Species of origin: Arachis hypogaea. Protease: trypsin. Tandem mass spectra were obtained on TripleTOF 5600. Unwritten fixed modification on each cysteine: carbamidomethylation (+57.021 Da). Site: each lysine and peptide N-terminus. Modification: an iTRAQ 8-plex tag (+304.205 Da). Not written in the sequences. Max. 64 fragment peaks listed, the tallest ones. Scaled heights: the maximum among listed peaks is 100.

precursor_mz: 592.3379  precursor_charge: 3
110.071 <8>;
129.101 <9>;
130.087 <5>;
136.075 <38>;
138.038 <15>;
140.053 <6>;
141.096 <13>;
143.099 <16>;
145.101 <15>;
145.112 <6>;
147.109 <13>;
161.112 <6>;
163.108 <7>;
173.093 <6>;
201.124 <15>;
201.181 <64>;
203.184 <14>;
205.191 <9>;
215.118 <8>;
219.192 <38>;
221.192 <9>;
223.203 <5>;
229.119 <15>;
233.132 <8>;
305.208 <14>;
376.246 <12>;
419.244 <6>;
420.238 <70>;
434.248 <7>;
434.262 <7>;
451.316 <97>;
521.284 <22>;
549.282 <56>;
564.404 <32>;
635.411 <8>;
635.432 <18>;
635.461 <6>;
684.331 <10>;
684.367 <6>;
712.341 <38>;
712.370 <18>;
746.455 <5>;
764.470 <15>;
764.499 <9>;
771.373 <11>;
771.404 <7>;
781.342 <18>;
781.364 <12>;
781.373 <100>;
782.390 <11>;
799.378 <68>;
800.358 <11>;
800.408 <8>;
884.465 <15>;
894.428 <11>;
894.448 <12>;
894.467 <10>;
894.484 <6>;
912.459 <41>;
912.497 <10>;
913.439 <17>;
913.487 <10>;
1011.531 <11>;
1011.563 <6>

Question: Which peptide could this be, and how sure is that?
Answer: DEYSLVEALK
Certainty: 99%

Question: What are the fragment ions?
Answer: y1 at 451.32; y2 at 564.40; y3 at 635.43; y4 at 764.47; b1 at 420.24; b2 at 549.28; b3 at 712.34; b4 at 799.38; b5 at 912.46; b6 at 1011.53; b4-H2O at 781.36; b5-H2O at 894.45; a2 at 521.28; a5 at 884.47; int. SL at 201.12; int. VE at 229.12; imm(Y) at 136.08